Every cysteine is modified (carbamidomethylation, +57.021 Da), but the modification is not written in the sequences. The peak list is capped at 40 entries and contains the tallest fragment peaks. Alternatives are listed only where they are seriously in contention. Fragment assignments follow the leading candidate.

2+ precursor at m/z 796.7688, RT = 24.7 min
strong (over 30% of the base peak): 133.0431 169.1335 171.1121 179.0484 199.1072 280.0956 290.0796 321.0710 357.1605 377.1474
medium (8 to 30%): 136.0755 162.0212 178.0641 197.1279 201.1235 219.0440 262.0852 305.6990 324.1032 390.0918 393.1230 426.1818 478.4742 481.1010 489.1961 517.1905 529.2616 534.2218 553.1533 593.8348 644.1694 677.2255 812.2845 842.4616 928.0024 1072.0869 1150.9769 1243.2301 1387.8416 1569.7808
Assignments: y1 +C at 179.05, y2 +T at 280.10, y3 +P at 377.15, b2 +PV at 197.13, b3 +C at 357.16, b4 +C at 517.19, b5 +C at 677.23, y2-H2O at 262.09, a2 at 169.13, a4 at 489.20, int. PT-CO at 171.11, int. PT at 199.11, int. CC at 321.07, int. CY at 324.10, int. CCC at 481.10, immonium C(cam) at 133.04, immonium Y at 136.08
Top hit: PVCCCYCSEPTC
How sure: 0.99
Elemental formula: C61H93N17O23S5 | Calculated monoisotopic mass: 1591.5234 Da | Share of listed intensity explained: 67% | Bonds covered: 7 of 11 | Observed mass: 1591.523 Da | Order not shown by the fragments: P1-V2, Y6-E9

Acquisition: Experimental condition: run type: standard. Fragmentation technique: HCD. Material: synthetic peptides.